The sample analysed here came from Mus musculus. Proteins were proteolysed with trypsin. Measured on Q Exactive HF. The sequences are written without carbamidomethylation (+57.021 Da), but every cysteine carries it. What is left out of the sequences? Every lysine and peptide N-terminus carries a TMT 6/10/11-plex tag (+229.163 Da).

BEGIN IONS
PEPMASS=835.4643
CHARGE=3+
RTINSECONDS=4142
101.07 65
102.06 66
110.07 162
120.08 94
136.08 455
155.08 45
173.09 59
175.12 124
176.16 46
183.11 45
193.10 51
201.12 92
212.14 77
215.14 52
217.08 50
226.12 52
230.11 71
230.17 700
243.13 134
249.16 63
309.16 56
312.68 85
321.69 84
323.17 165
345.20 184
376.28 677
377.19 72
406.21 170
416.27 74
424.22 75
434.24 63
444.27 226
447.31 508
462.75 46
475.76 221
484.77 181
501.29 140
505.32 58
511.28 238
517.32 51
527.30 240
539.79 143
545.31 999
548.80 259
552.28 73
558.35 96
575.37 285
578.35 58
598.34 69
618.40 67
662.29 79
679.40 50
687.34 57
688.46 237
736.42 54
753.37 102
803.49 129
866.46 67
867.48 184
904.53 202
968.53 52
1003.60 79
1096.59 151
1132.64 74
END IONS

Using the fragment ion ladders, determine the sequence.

The precursor appears at m/z 835.4643 with charge 3+; its neutral mass is 2503.371 Da.

Here is the y series, read from the C-terminus and starting from water plus a proton (19.018):
y1 376.28: +357.26 = K(+229.16)
y2 447.31: +71.03 = A
y3 575.37: +128.06 = Q
y4 688.46: +113.09 = L/I
y5 803.49: +115.03 = D
y6 904.53: +101.04 = T
y7 1003.60: +99.07 = V
y8 1132.64: +129.04 = E
From the last y ion up to MH+: 1371.74 = a gap of unknown composition

Start at 1.007 (a proton) and follow the b series from the N-terminus:
b1 345.20: +344.19 = D with the terminal +229.16
b2 444.27: +99.07 = V
b3 545.31: +101.04 = T
b(n) 867.48: +322.17 = a gap of unknown composition
b(n) 968.53: +101.05 = T
b(n) 1096.59: +128.06 = possibly Q, or A + G (order not shown)

Joining the ladders at b 1096.59 and y 1132.64: 276.16 = possibly L/I + Y (order not shown)

Together the steps give DVT[322.17 Da]T[128.06 Da][276.16 Da]EVTDLQAK, with each open stretch written as its mass. L = Leu or Ile.

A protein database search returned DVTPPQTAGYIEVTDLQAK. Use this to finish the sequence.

PPQ accounts for the 322.17 gap (calc. 322.164).
AG accounts for the 128.06 gap (calc. 128.059).
YI accounts for the 276.16 gap (calc. 276.147).
Total: 2503.358 Da calculated, 2503.371 Da from the precursor.

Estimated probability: 0.99
Peak assignments: {"545.31": "b3", "230.17": "tag ion", "376.28": "y1", "447.31": "y2", "136.08": "immonium Y", "575.37": "y3", "527.30": "b3-H2O", "688.46": "y4", "444.27": "b2", "904.53": "y6", "345.20": "b1", "867.48": "b6", "323.17": "internal PPQ", "1096.59": "b9", "243.13": "internal IE", "803.49": "y5", "558.35": "y3-NH3", "201.12": "internal VT", "1003.60": "y7", "424.22": "internal TPPQ", "416.27": "a2", "1132.64": "y8", "552.28": "internal PPQTAG", "230.11": "internal QT", "102.06": "immonium E", "101.07": "immonium Q", "173.09": "internal TA", "215.14": "internal IE-CO", "968.53": "b7", "226.12": "internal PQ", "517.32": "a3", "217.08": "internal TD", "183.11": "internal VT-H2O", "155.08": "internal TA-H2O"}